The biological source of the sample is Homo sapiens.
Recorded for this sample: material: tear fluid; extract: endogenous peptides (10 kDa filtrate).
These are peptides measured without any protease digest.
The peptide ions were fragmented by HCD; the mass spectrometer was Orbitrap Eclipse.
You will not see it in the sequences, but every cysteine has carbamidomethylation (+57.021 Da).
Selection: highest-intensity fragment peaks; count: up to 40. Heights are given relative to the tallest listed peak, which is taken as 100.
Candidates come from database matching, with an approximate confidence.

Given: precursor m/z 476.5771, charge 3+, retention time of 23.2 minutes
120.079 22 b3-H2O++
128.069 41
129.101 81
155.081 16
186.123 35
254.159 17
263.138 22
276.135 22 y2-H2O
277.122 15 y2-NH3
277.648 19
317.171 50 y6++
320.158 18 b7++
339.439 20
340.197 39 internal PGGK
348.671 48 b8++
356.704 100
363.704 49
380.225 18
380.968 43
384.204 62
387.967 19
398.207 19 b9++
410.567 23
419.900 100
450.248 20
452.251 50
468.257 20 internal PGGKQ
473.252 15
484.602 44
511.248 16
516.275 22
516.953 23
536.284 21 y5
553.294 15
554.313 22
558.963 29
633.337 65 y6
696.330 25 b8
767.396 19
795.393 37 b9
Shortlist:
* AGKGMHGGVPGGKQF [very likely]
Chemical formula: C62H98N20O17S
Calculated mass: 1426.7140 Da
Mass error: -3.1 ppm
Explained intensity: 30%
Bond coverage: 4 of 14
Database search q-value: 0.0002
Organism: Homo sapiens
Order not fixed by the main ion series: A1-G7, G11-F15